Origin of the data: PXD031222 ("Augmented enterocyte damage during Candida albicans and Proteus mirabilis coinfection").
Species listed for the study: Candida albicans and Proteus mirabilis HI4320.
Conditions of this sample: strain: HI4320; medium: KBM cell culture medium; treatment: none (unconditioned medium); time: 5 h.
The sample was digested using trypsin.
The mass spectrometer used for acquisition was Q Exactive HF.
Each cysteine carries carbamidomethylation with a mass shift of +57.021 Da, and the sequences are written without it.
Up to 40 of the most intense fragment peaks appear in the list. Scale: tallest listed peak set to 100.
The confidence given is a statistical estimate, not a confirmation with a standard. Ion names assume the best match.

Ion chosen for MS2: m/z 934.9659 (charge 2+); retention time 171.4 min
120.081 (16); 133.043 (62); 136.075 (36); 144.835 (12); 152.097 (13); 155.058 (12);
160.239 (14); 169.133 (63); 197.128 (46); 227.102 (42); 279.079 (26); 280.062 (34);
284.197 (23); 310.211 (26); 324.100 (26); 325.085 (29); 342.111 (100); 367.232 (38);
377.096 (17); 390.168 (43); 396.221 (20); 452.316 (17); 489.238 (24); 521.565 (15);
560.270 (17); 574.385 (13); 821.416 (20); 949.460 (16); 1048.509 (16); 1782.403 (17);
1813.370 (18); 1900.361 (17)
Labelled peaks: 342.111 y2 | 133.043 C(cam) immonium | 390.168 PEY internal | 367.232 PVLG internal | 136.075 Y immonium | 324.100 y2-H2O | 310.211 PVL internal | 284.197 LGI internal | 821.416 y7 | 560.270 b5 | 1048.509 b10 | 120.081 F immonium
First choice: APEYVFNAGVPVLGICY (confidence 90%)
PTMs: only the fixed ones
Calculated mass: 1867.9179 Da
Precursor error: -0.3 ppm
Matched intensity: 48%
Backbone bonds with an ion: 3 of 16
Source protein: GMP synthase [glutamine-hydrolyzing] (guaA, B4EY59)
Position in protein: 71-87
Observed mass: 1867.917 Da
Cleavage: one end was not made by the enzyme
Residues the ladder does not order: A1-V5, F6-V10, P11-I15, C16-Y17